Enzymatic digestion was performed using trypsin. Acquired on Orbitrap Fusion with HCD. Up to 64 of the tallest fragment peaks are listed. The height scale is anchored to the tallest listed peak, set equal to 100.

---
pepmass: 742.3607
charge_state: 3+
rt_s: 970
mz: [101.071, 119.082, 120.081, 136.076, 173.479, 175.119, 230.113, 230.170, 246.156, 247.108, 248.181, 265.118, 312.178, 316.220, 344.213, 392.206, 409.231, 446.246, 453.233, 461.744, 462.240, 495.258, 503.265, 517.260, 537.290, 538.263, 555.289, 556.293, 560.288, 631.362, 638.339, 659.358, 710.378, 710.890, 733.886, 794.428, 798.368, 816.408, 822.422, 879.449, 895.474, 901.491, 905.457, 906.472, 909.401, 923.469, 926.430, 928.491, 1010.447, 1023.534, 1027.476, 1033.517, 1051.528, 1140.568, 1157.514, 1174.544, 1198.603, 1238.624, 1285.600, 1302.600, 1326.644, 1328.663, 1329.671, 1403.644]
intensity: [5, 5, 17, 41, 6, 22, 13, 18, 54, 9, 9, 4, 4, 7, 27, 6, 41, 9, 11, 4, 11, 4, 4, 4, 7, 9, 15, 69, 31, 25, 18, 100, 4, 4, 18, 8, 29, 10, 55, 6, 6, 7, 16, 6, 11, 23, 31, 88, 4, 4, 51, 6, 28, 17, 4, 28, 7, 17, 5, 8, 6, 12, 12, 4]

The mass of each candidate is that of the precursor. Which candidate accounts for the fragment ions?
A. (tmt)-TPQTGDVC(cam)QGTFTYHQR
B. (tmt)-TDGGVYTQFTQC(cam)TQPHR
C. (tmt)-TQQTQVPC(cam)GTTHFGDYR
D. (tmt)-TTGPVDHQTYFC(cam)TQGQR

B, that is, (tmt)-TDGGVYTQFTQC(cam)TQPHR. Compare the matched b and y ions: 2 for A, 19 for B, 1 for C and 2 for D.

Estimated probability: 99%
Peak labels: 101.071: imm. Q, 120.081: imm. F, 136.076: imm. Y, 175.119: y1, 230.113: internal-TQ, 230.170: whole tag, 247.108: internal-YT-18, 265.118: internal-YT, 312.178: y2, 392.206: y3-17, 409.231: y3, 446.246: b2, 503.265: b3, 537.290: y4, 560.288: b4, 631.362: a5, 638.339: y5, 659.358: b5, 794.428: a6, 798.368: y6, 822.422: b6, 895.474: a7, 905.457: b7-18, 909.401: y7-17, 923.469: b7, 926.430: y7, 1010.447: y8-17, 1023.534: a8, 1027.476: y8, 1033.517: b8-18, 1051.528: b8, 1157.514: y9-17, 1174.544: y9, 1198.603: b9, 1302.600: y10, 1403.644: y11